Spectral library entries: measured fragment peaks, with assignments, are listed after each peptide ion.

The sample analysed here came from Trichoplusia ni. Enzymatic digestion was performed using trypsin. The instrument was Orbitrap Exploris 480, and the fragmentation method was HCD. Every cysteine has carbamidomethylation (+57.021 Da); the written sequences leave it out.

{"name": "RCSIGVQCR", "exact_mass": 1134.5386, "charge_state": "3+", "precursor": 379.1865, "mz_values": [129.067,129.103,130.087,136.077,141.103,143.119,147.114,148.081,155.119,157.098,157.110,158.093,169.099,175.120,186.125,188.593,202.099,214.121,223.104,223.596,226.132,232.110,236.130,245.135,251.123,272.071,272.119,300.115,317.142,318.124,329.196,335.151,335.665,357.683,359.153,376.178,386.163,403.190,404.173,421.201,428.174,431.238,445.201,446.184,463.211,465.210,489.263,517.258,544.324,546.285,562.281,574.281,588.352,590.330,593.309,602.276,619.302,645.355,653.380,659.390,661.368,673.351,692.379,736.404], "intensity_values": [44,356,41,124,90,64,65,47,36,50,64,119,83,317,312,148,35,73,51,90,69,44,214,178,44,78,34,41,197,121,67,316,66,38,43,294,155,35,551,80,89,112,92,242,990,35,245,106,370,176,158,999,57,72,43,107,799,124,132,56,76,50,73,500], "annotation": ["","internal GV-CO","","","","","","","","internal GV","y1-H2O","y1-NH3","","y1","","","","","","y3-NH3²⁺","","y3²⁺","","","","","","b2-NH3","b2","y2-NH3","","y2","","","","a3","b3-H2O","","b3","","","","y3-H2O","y3-NH3","y3","","a4","b4","","a5","y4","b5","","","","y5-NH3","y5","a6","","","","b6","",""]}
Confidence: 0.99

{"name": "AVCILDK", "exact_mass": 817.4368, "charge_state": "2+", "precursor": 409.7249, "mz_values": [120.082,129.103,130.087,133.044,135.520,143.119,147.114,147.874,171.114,173.130,175.120,177.104,183.114,190.399,199.181,201.106,201.125,226.121,229.103,233.422,244.131,246.128,246.143,260.108,260.199,262.141,262.157,274.124,297.157,311.211,326.958,331.146,339.206,342.205,357.219,374.207,375.226,382.247,387.209,488.311,502.237,557.335,589.299,614.356,617.387,631.319,648.342,704.408,747.413,824.852,834.086,847.016], "intensity_values": [47,97,99,172,17,999,158,17,160,33,23,48,19,15,19,21,32,70,25,17,37,417,26,54,29,281,22,280,32,22,16,54,41,17,16,25,335,24,58,124,77,25,21,21,31,65,532,68,48,17,16,17], "annotation": ["","y1-H2O","y1-NH3","immonium C(cam)","","a2","y1","","b2","","","","","","","","","","","","y2-H2O","internal CI-CO","","internal VC","","y2","","internal CI","","","","b3","","internal ILD","y3-H2O","y6²⁺","y3","","internal CIL","y4","internal CILD","","","","","y5-NH3","y5","","y6","","",""]}
Confidence: 0.99

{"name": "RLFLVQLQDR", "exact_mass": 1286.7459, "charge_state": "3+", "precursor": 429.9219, "mz_values": [120.082,129.067,131.119,157.109,158.093,175.120,185.166,196.146,197.130,201.094,214.156,224.141,225.124,225.172,228.136,242.151,242.199,244.095,253.167,266.150,270.194,273.121,290.148,321.174,334.499,353.183,366.143,383.169,384.151,389.268,400.196,400.237,401.180,416.280,417.263,418.207,467.226,485.325,502.353,513.322,514.265,529.364,530.348,531.292,584.396,601.422,624.311,625.299,629.417,641.341,642.325,646.445,659.352,723.383,729.482,757.477,758.405], "intensity_values": [58,21,19,24,58,302,12,23,67,15,23,11,25,22,28,34,11,14,16,15,54,47,101,111,15,26,11,29,24,73,30,18,104,14,400,311,13,14,432,20,27,17,999,530,14,234,14,14,360,71,364,35,424,39,55,146,38], "annotation": ["immonium F","","","y1-H2O","y1-NH3","y1","","","","y3-NH3²⁺","internal QL-CO","","","","internal VQ","internal QL","a2","internal QD","b2-NH3","y4²⁺","b2","y2-NH3","y2","y5-H2O²⁺","","","","","","a3","y3-H2O","b3-NH3","y3-NH3","","b3","y3","","","a4","b4-NH3","y4-NH3","","b4","y4","","a5","","","b5","y5-H2O","y5-NH3","","y5","","a6","b6",""]}
Confidence: 0.99

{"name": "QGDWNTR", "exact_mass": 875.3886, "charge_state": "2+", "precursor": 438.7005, "mz_values": [129.067,129.103,130.066,132.082,140.083,141.067,143.046,147.114,157.098,158.093,159.093,168.078,169.062,170.061,175.120,186.089,187.088,204.135,205.102,211.120,216.099,233.096,259.141,271.623,274.120,276.168,280.136,283.105,284.087,302.115,319.164,356.159,372.201,373.185,390.212,401.181,407.685,412.182,412.671,418.233,420.691,421.186,421.678,424.165,429.698,441.190,442.175,452.160,469.186,470.170,546.327,559.265,570.812,576.292,583.230,620.350,645.398,656.284,674.295,684.278,688.880,691.320,730.327,748.342], "intensity_values": [29,83,148,44,137,78,30,32,91,79,640,173,131,44,248,30,72,56,104,27,26,43,45,46,82,352,165,129,52,42,26,33,58,268,743,42,29,26,47,39,47,96,62,33,999,25,244,29,30,57,62,88,25,509,56,48,120,25,26,28,28,260,25,276], "annotation": ["","","","","","","","","","a2","immonium W","b2-H2O","b2-NH3","","y1","b2","","","","","internal NT","","y2-NH3","","internal DW-CO","y2","y4-NH3²⁺","b3-H2O","b3-NH3","internal DW","","","y3-H2O","y3-NH3","y3","","","","","","","","","","p-H2O²⁺","","","","b4-H2O","b4-NH3","","y4-NH3","","y4","b5-H2O","","","","y5-NH3","b6-H2O","","y5","y6-H2O","y6"]}
Confidence: 0.99

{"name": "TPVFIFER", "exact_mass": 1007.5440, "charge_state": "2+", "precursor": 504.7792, "mz_values": [120.082,127.088,153.103,155.082,158.093,169.135,171.114,175.120,181.098,197.130,199.109,219.151,233.166,236.141,247.146,249.124,261.161,269.126,277.120,280.167,287.137,298.178,304.163,344.199,360.230,416.195,417.253,434.206,445.247,451.232,454.258,495.777,547.291,564.318,694.363,711.388,810.457,820.442,907.509], "intensity_values": [48,18,31,33,15,335,250,137,13,172,207,35,27,15,30,12,23,10,22,42,24,86,25,58,12,11,13,68,32,151,89,13,15,291,17,999,518,21,104], "annotation": ["immonium F","","","","y1-NH3","internal PV-CO","a2","y1","b2-H2O","internal PV","b2","internal VF-CO","internal FI-CO","","internal VF","internal FE-CO","internal FI","","internal FE","b3-H2O","y2-NH3","b3","y2","internal PVF","internal VFI","","a4","y3-NH3","b4","y3","y7²⁺","p-H2O²⁺","y4-NH3","y4","y5-NH3","y5","y6","","y7"]}
Confidence: 0.99